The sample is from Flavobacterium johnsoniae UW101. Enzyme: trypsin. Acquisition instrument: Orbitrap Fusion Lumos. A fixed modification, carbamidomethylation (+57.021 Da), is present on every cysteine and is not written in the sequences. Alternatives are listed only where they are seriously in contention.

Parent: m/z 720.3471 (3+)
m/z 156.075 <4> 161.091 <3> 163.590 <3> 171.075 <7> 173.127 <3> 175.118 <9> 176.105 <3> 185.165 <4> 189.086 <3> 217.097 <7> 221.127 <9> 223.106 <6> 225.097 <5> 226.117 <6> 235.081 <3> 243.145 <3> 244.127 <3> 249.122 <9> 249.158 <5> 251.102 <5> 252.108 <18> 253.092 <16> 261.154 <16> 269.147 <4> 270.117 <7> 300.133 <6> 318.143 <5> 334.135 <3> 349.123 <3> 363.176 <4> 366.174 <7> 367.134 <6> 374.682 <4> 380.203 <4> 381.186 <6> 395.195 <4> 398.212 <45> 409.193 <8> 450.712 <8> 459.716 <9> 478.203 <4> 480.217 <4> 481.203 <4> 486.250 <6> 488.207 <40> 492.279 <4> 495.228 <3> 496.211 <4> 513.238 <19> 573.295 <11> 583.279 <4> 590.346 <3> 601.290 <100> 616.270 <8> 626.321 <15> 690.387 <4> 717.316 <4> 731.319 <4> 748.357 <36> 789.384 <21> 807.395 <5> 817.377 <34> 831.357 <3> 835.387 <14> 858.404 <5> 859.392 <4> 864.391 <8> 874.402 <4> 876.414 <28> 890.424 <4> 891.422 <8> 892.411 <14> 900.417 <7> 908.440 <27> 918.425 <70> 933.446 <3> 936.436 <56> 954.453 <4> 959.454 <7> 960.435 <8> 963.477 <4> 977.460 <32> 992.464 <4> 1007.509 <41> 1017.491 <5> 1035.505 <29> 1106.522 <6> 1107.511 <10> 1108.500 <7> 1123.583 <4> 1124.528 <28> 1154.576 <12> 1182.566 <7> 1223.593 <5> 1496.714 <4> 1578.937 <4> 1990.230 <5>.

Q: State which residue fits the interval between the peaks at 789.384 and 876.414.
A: They sit 87.030 apart, and that matches serine (S) (residue mass 87.032).

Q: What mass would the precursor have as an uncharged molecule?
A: That works out to 2158.019 Da: (m/z − 1.00728) × 3.

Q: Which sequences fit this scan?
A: RDSEIFSTVFTSYLDHNK, 99%

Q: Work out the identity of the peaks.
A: 261.154 (y2), 398.212 (y3), 513.238 (y4), 626.321 (y5), 789.384 (y6), 395.195 (y6(2+)), 876.414 (y7), 977.460 (y8), 1124.528 (y9), 1223.593 (y10), 488.207 (b4), 601.290 (b5), 748.357 (b6), 374.682 (b6(2+)), 835.387 (b7), 936.436 (b8), 1035.505 (b9), 1182.566 (b10), 243.145 (y2-H2O), 244.127 (y2-NH3), 380.203 (y3-H2O), 381.186 (y3-NH3), 495.228 (y4-H2O), 496.211 (y4-NH3), 858.404 (y7-H2O), 859.392 (y7-NH3), 959.454 (y8-H2O), 960.435 (y8-NH3), 1106.522 (y9-H2O), 1107.511 (y9-NH3), 583.279 (b5-H2O), 817.377 (b7-H2O), 409.193 (b7-H2O(2+)), 918.425 (b8-H2O), 459.716 (b8-H2O(2+)), 1017.491 (b9-H2O), 573.295 (a5), 807.395 (a7), 908.440 (a8), 1007.509 (a9), 1154.576 (a10), 161.091 (int(ST-CO)), 171.075 (int(ST-H2O)), 189.086 (int(ST)), 221.127 (int(FT-CO)), 223.106 (int(SY-CO)), 225.097 (int(DH-CO)), 249.122 (int(FT)), 251.102 (int(SY)), 252.108 (int(HN)), 253.092 (int(DH)), 366.174 (int(LDH)), 367.134 (int(DHN)), 480.217 (int(LDHN))

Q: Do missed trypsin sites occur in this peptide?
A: missed=1; after R1.

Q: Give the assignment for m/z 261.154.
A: Ion y2 is the peak at m/z 261.154: the last 2 residues (NK), charge 1+.